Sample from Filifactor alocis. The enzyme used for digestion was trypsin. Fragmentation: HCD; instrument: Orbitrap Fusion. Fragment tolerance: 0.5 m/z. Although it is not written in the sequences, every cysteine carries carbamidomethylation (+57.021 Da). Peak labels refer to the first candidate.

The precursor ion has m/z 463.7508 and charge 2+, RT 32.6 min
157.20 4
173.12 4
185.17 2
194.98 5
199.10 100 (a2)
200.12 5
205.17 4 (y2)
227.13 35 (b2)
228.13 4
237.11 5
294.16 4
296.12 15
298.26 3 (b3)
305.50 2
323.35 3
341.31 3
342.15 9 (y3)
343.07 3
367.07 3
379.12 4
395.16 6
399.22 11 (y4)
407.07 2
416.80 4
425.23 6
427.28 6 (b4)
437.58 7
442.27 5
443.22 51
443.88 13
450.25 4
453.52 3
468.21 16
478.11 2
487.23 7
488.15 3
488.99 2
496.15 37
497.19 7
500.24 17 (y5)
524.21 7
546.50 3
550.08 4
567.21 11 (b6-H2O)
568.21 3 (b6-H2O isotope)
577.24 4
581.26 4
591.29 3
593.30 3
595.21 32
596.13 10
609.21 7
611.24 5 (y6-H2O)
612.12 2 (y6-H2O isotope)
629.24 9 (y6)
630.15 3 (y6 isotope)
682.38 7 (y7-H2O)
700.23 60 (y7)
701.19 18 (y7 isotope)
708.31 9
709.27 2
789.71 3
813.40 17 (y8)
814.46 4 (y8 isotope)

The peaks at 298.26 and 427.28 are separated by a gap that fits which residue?
The two peaks differ by 129.02; this matches glutamate (E), residue mass 129.04.

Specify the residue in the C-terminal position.
Residue: serine (S).

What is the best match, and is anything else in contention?
ILAETGHVS
Est. probability: 0.99
Other contenders: none found

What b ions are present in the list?
b2, b3 and b4.

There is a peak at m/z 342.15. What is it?
The signal at m/z 342.15 corresponds to y3, namely the last 3 residues (HVS), charge 1+.